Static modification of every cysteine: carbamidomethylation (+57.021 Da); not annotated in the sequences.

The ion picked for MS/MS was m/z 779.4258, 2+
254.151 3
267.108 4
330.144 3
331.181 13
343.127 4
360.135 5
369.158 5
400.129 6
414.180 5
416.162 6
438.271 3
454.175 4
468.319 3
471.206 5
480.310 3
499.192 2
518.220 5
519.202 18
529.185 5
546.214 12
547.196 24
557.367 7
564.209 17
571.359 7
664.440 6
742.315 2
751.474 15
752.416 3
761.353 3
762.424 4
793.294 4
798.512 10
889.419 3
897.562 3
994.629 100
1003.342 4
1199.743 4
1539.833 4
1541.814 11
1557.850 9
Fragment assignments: 994.63: y10+, 547.20: b6-NH3+, 546.21: b6-H2O+, 798.51: y8+, 1557.85: precursor+, 557.37: y5+, 571.36: y11++, 400.13: b5-NH3+, 360.14: b4+, 438.27: PVGAI internal, 254.15: PVG internal
Suggested sequence: GMGNGFPVGAILISPK, probability 0.90
Chemical formula: C71H116N18O19S; Calculated mass: 1556.8385 Da; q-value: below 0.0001

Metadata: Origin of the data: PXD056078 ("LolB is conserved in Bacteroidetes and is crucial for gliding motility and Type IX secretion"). Sample source (organism): Flavobacterium johnsoniae. Protease for the digest: trypsin. The mass spectrometer used for acquisition was timsTOF Pro.